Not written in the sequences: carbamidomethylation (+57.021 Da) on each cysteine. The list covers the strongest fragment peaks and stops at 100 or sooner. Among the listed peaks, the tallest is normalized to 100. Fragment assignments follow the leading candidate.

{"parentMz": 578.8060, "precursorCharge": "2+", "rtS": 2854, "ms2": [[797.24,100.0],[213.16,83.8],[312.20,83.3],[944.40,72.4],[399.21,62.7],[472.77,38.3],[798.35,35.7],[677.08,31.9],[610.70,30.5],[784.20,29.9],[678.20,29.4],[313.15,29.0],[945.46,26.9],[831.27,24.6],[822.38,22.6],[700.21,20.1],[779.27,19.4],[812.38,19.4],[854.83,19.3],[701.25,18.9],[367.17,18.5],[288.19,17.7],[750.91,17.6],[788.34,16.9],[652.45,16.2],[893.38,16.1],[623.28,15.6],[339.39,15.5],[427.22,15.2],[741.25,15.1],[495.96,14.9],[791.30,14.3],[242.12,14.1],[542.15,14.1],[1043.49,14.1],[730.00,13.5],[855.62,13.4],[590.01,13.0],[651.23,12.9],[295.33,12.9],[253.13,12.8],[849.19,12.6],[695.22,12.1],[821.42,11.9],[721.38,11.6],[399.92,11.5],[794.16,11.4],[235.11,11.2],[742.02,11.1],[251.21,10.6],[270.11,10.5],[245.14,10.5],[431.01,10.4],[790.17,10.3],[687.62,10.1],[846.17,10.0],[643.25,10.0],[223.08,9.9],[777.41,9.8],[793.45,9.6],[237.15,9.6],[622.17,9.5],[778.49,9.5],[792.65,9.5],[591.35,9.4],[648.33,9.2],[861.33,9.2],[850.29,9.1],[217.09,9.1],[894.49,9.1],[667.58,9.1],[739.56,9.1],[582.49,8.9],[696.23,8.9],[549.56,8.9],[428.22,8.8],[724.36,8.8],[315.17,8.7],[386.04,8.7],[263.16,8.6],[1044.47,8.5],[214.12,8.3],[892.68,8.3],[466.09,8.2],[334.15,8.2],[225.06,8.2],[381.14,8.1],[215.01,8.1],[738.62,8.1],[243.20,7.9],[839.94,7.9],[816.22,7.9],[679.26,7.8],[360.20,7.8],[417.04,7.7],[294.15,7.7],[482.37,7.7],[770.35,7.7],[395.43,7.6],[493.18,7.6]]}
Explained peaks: b2 = 213.16, b3 = 360.20, y3 = 367.17, y7^2+ = 399.21, y8^2+ = 472.77, y5 = 643.25, y6 = 700.21, y7 = 797.24, y7 isotope = 798.35, y8 = 944.40, y8 isotope = 945.46, y9 = 1043.49, y9 isotope = 1044.47
Putative IDs:
* IVFPGFEGYK, very high, 99%
Chemical formula: C58H81N11O14 | Theoretical neutral mass: 1155.5964 Da | Matched intensity: 30% | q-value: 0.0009 | Source protein: 3'-5' exonuclease DinG (dinG, P54394) | Precursor neutral mass: 1155.597 Da

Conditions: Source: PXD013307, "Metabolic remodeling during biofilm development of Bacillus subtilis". This one is from Bacillus subtilis subsp. subtilis NCIB 3610 = ATCC 6051 = DSM 10. Proteolysis: trypsin. Fragmentation by HCD. Fragment m/z values are accurate only to about 0.5.